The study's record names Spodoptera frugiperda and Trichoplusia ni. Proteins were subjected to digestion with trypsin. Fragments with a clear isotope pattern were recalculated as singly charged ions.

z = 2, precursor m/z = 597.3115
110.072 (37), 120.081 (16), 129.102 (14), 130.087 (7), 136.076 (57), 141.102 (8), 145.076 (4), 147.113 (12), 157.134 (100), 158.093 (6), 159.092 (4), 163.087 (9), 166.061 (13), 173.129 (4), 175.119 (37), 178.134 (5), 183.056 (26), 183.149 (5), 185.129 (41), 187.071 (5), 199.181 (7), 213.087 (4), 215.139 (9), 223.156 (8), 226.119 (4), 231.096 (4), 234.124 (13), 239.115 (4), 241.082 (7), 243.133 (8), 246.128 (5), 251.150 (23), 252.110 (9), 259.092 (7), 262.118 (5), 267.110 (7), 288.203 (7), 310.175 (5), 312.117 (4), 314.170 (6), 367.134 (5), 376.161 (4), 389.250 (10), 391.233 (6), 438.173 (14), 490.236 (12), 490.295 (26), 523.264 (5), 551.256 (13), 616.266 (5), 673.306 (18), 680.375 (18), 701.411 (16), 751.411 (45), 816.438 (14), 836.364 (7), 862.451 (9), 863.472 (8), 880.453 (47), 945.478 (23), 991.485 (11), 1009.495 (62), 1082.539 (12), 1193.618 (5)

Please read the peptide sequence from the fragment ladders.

The precursor sits at m/z 597.3115 with charge 2+, so the neutral mass is 1192.608 Da.

y series | from C-terminus | start H2O + H+ (19.018):
y1 175.119: +156.101 = R
y2 288.203: +113.084 = L/I
y3 389.250: +101.047 = T
y4 490.295: +101.045 = T
y5 680.375: +190.080 = W(+3.99)
y6 751.411: +71.036 = A
y7 880.453: +129.042 = E
y8 1009.495: +129.042 = E
Final y -> MH+: 184.12 = a gap consistent with A + L/I

b series (read from the N-terminus; start 1.007, a proton):
b2 185.129: +184.122 = a gap consistent with A + L/I
b3 314.170: +129.041 = E

Sequence with mass gaps: (184.122 Da)EEAW[+3.9949]TTLR. Mass does not tell L from I, so L stands for either.

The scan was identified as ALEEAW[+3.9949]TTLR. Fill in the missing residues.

The gap of 184.122 is AL, calculated 184.121.
Peptide mass: 1192.609 Da (calculated).

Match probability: 0.90
Peaks accounted for: {"157.134": "a2", "158.093": "y1-NH3", "159.092": "immonium W", "175.119": "y1", "185.129": "b2", "215.139": "int. TL", "231.096": "int. EE-CO", "234.124": "int. AW[+3.9949]-CO", "241.082": "int. EE-H2O", "243.133": "int. LE", "259.092": "int. EE", "262.118": "int. AW[+3.9949]", "288.203": "y2", "314.170": "b3", "389.250": "y3", "490.295": "y4", "680.375": "y5", "751.411": "y6", "880.453": "y7", "991.485": "y8-H2O", "1009.495": "y8", "1193.618": "parent"}